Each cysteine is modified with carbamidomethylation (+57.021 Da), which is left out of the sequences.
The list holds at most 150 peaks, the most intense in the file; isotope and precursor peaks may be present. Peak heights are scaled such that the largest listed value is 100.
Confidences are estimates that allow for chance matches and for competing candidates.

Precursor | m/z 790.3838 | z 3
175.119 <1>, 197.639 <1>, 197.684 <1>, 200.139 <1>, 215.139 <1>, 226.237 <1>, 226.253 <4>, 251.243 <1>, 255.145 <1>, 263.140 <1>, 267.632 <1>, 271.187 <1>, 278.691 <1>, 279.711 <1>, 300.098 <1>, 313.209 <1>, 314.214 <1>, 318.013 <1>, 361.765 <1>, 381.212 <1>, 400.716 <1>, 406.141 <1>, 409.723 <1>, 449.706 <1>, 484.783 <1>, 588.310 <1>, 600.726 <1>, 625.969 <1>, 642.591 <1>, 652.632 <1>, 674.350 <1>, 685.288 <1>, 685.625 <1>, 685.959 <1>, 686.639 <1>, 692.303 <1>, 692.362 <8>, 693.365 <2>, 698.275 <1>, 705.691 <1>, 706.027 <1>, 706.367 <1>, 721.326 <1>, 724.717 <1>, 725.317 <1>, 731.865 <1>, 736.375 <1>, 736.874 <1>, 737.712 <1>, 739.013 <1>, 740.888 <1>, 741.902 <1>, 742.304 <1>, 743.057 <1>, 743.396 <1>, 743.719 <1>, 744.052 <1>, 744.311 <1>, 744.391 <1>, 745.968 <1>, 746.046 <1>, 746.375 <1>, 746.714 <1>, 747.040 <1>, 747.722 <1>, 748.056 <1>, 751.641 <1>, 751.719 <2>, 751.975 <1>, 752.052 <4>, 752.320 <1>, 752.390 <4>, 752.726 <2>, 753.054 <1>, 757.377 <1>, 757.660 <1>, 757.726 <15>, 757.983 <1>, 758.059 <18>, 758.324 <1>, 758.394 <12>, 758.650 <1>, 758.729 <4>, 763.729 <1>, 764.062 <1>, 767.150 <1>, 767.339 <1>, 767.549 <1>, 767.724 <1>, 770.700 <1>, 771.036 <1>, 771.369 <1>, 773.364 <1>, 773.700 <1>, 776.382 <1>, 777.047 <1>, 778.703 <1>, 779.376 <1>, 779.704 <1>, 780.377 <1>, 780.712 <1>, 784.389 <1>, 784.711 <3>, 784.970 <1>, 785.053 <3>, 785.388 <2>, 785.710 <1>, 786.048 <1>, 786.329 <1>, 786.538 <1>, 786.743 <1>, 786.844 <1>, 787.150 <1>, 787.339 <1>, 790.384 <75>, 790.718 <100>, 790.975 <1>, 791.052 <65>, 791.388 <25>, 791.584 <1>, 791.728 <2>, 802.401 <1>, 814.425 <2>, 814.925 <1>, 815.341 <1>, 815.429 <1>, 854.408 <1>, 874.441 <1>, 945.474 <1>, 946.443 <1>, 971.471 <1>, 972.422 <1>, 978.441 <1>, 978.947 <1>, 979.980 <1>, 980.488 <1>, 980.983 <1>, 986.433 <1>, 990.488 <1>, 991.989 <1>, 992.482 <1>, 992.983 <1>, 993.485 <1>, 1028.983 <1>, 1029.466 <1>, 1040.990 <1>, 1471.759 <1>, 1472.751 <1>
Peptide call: RRS(ph)FDRPPSSLTSPSTSASPR
Posterior probability: 90%
Theoretical neutral mass: 2368.1285 Da; Precursor error: +0.5 ppm; Share of listed intensity explained: 82%; Cleavages seen: 7 of 20; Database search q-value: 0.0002
Annotation:
  175.119 y1
  255.145 y2-NH3
  313.209 b2
  314.214 b2 M+1
  400.716 b6-H3PO4²⁺
  449.706 b6²⁺
  736.375 y15²⁺
  736.874 y15²⁺ M+1
  742.304 b5
  757.726 precursor-H3PO4³⁺
  758.059 precursor-H3PO4³⁺ M+1
  758.394 precursor-H3PO4³⁺ M+2
  758.729 precursor-H3PO4³⁺ M+3
  784.389 precursor-H2O³⁺
  784.711 precursor-NH3³⁺
  790.384 precursor³⁺
  790.718 precursor³⁺ M+1
  791.052 precursor³⁺ M+2
  791.388 precursor³⁺ M+3
  802.401 y8
  814.425 y16²⁺
  814.925 y16²⁺ M+1
  815.429 y16²⁺ M+2
  945.474 y18²⁺
  978.441 b7-NH3
  979.980 y19-H3PO4²⁺
  980.488 y19-H3PO4²⁺ M+1
  980.983 y19-H3PO4²⁺ M+2
  990.488 y10
  1028.983 y19²⁺

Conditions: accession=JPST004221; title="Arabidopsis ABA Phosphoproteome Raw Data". Sample source (organism): Arabidopsis thaliana. Sample conditions: strain: Col-0; genotype: wild type; material: root; treatment: abscisic acid (ABA); dose: 50 µM; time: 0 min; extract: phosphopeptide enrichment (HAMMOC). Digestion of the proteins employed trypsin. The instrument in this experiment was Q Exactive; ions were fragmented by HCD.